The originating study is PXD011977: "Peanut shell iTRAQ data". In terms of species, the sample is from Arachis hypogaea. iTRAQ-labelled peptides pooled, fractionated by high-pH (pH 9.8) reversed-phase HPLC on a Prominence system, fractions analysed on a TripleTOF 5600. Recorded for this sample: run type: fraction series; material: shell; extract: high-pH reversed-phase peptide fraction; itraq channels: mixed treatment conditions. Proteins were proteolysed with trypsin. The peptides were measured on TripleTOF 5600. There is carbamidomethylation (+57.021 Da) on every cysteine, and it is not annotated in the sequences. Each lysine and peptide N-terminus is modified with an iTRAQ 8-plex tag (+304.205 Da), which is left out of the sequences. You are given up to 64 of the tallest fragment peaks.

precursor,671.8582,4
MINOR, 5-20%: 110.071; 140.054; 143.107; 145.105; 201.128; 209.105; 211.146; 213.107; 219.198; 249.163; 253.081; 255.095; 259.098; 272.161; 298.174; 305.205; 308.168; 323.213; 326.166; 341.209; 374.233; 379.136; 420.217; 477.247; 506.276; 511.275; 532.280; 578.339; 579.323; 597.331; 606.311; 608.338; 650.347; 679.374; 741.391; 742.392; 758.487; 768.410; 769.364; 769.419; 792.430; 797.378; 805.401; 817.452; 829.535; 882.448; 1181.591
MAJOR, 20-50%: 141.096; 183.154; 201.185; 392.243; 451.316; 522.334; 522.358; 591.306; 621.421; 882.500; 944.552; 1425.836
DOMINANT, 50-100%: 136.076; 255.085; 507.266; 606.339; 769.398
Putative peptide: SDVYIFDDPLSALDAHVAK (high, 99%)
Elemental formula: C108[13C]14H190N28[15N]2O37 | Theoretical neutral mass: 2683.4319 Da | Mass error: -10.5 ppm | Explained intensity: 50% | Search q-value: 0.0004 | Neutral mass: 2683.404 Da | Stretches of unproven order: F6-D8, P9-L13
Annotation: 451.316 [y1], 522.358 [y2], 621.421 [y3], 758.487 [y4], 829.535 [y5], 944.552 [y6], 1425.836 [y11], 392.243 [b1], 507.266 [b2], 606.339 [b3], 769.398 [b4], 882.500 [b5], 578.339 [a3], 209.105 [AH internal], 211.146 [PL internal], 272.161 [LSA internal], 298.174 [PLS internal], 110.071 [imm. H], 136.076 [imm. Y]